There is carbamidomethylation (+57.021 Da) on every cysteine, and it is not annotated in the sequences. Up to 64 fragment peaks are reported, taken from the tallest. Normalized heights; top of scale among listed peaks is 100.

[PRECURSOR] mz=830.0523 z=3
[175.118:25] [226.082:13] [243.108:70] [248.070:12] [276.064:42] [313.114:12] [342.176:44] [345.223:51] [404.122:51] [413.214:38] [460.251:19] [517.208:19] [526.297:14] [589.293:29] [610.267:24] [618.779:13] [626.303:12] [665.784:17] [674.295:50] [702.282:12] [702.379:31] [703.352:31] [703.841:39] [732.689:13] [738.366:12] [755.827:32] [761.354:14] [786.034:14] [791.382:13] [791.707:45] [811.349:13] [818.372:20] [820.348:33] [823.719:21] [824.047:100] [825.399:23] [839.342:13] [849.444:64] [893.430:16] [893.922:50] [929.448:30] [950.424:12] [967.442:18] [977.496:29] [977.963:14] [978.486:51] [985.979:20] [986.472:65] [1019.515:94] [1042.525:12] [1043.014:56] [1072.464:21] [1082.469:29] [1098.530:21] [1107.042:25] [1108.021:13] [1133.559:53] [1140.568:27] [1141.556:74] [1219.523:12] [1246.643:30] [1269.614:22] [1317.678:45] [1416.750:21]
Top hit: DCQLNAHKDHQYQ(deam)FLEDAVR
How sure: 99%
Competing matches: n/a
Chemical formula: C106H158N32O36S | Calculated monoisotopic mass: 2487.1237 Da | Mass error: +4.6 ppm | Explained intensity: 66% | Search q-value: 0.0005 | Source protein: Transcription intermediary factor 1-beta (TRIM28, Q13263) | Species: Homo sapiens | Residues whose order the peaks leave open: A18-V19
What each peak is: 175.118 = y1, 248.070 = a2, 276.064 = b2, 345.223 = y3, 404.122 = b3, 460.251 = y4, 517.208 = b4, 589.293 = y5, 610.267 = b10^2, 626.303 = y10-18^2, 665.784 = b11-17^2, 674.295 = b11^2, 702.282 = b6, 702.379 = y6, 703.841 = y11^2, 738.366 = y18^3, 755.827 = b12^2, 761.354 = y12^2, 791.707 = y19^3, 811.349 = b13-18^2, 820.348 = b13^2, 824.047 = precursor-18^3, 825.399 = y13^2, 839.342 = b7, 849.444 = y7, 893.922 = y14^2, 929.448 = y15^2, 950.424 = b15^2, 967.442 = b8, 977.963 = y16-17^2, 978.486 = y8, 986.472 = y16^2, 1043.014 = y17^2, 1072.464 = b17^2, 1082.469 = b9, 1098.530 = y18-17^2, 1107.042 = y18^2, 1141.556 = y9, 1219.523 = b10, 1269.614 = y10

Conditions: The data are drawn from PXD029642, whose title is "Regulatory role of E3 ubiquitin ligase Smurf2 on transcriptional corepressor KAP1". Taxon: Homo sapiens. Conditions of this sample: strain: HEK293T; material: cells; genotype: FLAG-KAP1 overexpression. Proteins were proteolysed with trypsin. Fragmentation: HCD; instrument: Q Exactive.